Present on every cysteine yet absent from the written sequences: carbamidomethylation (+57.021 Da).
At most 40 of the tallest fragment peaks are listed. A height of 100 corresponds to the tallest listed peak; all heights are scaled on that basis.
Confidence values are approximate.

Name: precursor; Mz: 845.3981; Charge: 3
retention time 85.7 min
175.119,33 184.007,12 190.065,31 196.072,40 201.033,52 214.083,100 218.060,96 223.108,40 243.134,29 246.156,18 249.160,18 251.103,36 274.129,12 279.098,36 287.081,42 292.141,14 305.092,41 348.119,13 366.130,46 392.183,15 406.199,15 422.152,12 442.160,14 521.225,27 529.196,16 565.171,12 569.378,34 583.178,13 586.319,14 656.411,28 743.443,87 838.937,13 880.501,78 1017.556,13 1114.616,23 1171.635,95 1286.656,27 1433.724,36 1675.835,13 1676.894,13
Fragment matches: 175.12 [y1 +R], 246.16 [y2 +A], 569.38 [y5 +PLI], 656.41 [y6 +S], 743.44 [y7 +S], 880.50 [y8 +H], 1017.56 [y9 +H], 1114.62 [y10 +P], 1171.64 [y11 +G], 586.32 [y11^2], 1286.66 [y12 +D], 1433.72 [y13 +F], 218.06 [b2 +GC], 305.09 [b3 +S], 583.18 [b5 +YD], 287.08 [b3-H2O], 565.17 [b5-H2O], 190.07 [a2], 223.11 [internal-SY-CO], 243.13 [internal-IE], 251.10 [internal-SY], 279.10 [internal-YD], 292.14 [internal-GPH], 348.12 [internal-SYD-H2O], 366.13 [internal-SYD], 392.18 [internal-DYI], 406.20 [internal-YIE], 442.16 [internal-YDY], 521.23 [internal-DYIE], 529.20 [internal-SYDY]
Likeliest peptide: GCSYDYIEIFDGPHHSSPLIAR [secure, 99%]
Modifications: only the fixed ones | Molecular formula: C113H164N30O35S | Mass error: +1.1 ppm | Taxon: Mus musculus | Measured neutral mass: 2533.172 Da

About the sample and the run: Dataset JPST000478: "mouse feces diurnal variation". The sample was taken from Mus musculus. The sample: material: feces. Proteolysis was carried out with trypsin. Mass spectrometer used: Q Exactive.